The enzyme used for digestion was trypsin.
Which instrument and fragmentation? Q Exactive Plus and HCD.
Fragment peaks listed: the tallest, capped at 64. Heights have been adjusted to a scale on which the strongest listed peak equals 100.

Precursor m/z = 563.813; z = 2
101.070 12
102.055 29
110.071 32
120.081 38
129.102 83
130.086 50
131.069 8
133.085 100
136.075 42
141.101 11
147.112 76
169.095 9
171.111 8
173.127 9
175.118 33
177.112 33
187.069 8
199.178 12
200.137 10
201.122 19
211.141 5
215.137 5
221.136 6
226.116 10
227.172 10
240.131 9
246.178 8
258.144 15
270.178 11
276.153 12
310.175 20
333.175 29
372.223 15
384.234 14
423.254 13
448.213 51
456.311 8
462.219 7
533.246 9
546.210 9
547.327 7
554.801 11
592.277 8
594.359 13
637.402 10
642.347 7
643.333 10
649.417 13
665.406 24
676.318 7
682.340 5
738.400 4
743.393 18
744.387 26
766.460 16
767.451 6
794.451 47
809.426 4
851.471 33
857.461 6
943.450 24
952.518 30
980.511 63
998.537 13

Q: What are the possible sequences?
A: AGVRPIAEGEK
P(correct): 99%

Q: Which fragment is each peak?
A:
- a2, 101.07
- imm. E, 102.06
- y1-18, 129.10
- y1-17, 130.09
- y1, 147.11
- a3, 200.14
- y2-18, 258.14
- y2, 276.15
- y3, 333.18
- b4, 384.23
- y4, 462.22
- parent-18^2, 554.80
- b7, 665.41
- y7, 743.39
- a8, 766.46
- b8, 794.45
- b9, 851.47
- a10, 952.52
- b10, 980.51

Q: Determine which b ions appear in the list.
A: b4, b7, b8, b9 and b10.